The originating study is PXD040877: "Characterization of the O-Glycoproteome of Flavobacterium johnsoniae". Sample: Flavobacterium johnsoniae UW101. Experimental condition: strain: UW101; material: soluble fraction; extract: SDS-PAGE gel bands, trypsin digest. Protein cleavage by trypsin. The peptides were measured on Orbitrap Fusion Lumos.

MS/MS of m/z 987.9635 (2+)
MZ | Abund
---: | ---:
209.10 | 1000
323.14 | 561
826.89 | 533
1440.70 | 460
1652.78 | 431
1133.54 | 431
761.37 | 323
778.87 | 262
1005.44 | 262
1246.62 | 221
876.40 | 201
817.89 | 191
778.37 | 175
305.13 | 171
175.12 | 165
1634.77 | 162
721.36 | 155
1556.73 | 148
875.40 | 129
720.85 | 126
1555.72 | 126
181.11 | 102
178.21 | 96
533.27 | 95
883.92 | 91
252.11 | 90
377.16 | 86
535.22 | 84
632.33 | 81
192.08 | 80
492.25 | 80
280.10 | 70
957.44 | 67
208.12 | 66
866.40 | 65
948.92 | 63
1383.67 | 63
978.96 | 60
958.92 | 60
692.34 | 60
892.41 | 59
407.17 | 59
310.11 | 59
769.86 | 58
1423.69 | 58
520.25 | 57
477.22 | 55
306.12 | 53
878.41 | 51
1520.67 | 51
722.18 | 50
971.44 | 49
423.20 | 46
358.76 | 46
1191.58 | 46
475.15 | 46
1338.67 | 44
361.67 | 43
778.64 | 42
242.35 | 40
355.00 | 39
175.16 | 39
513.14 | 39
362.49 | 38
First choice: AHNPN(deam)GHLKEDEVTQER
Confidence in the match: 99%
Alternatives: -
Modifications: deamidation on N5
Chemical formula: C81H127N27O31
Theoretical neutral mass: 1973.9191 Da
Error: -3.4 ppm
Matched intensity: 82%
Bond coverage: 13 of 16
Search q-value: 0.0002
Source protein: Aldo/keto reductase (Fjoh_4960, A5FA12)
Precursor neutral mass: 1973.912 Da
Residues the ladder does not order: A1-H2, T14-E16
Assigned peaks: 175.12: y1, 181.11: a2, 209.10: b2, 252.11: internal-HN, 305.13: b3-H2O, 306.12: b3-NH3, 310.11: internal-N(deam)GH, 323.14: b3, 407.17: internal-PN(deam)GH, 423.20: internal-N(deam)GHL, 520.25: internal-PN(deam)GHL, 533.27: y4, 535.22: b5, 632.33: y5, 692.34: y11^2+, 720.85: y12^2+, 721.36: y12^2+ M+1, 761.37: y6, 769.86: y13-NH3^2+, 778.37: y13^2+, 778.87: y13^2+ M+1, 817.89: y14-H2O^2+, 826.89: y14^2+, 875.40: y15-NH3^2+, 876.40: y7, 883.92: y15^2+, 978.96: precursor-H2O^2+, 1005.44: y8, 1133.54: y9, 1246.62: y10, 1383.67: y11, 1440.70: y12, 1555.72: y13, 1556.73: y13 M+1, 1634.77: y14-H2O, 1652.78: y14